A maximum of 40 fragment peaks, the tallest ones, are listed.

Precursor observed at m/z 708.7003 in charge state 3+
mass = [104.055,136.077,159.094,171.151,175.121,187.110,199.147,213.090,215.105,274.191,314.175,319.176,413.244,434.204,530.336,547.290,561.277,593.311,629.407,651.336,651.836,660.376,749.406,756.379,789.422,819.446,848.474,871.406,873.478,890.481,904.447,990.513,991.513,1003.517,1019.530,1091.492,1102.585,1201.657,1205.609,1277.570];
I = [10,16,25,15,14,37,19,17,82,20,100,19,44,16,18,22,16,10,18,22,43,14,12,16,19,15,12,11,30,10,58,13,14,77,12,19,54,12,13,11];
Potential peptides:
#1 ATAHPEIVAETMDEVELLR	90%
Molecular formula: C91H150N24O32S
Error: +10.4 ppm
Matched intensity: 15%
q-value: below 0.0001
From protein: Peptide chain release factor 3 (prfC, A0A9Q3XU33)
Position in protein: 194-212
Species: Leuconostoc gasicomitatum
Observed mass: 2123.079 Da
Order not fixed by the main ion series: A1-T2, A3-V8, T11-M12, D13-E14, E16-L18
Explained peaks:
m/z 104.055: immonium M
m/z 175.121: y1
m/z 530.336: y4
m/z 629.407: y5
m/z 651.336: y17+++
m/z 819.446: b8
m/z 873.478: y7
m/z 890.481: b9
m/z 1019.530: b10
Probable second peptide in the scan: DVVVVDEIIDSGR (2+), giving b2 215.105, b3 314.175, y3 319.176, b4 413.244, y4 434.204, y5 547.290, y6 660.376, y7 789.422, y8 904.447, y9 1003.517, y10 1102.585, y11 1201.657

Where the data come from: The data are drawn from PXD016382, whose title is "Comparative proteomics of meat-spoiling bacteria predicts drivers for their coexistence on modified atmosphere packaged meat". Experimental condition: material: bacterial cells; medium: meat simulation medium; time: exponential growth phase. Peptides were produced with trypsin as the protease. MS/MS on Q Exactive HF-X, fragmentation by HCD.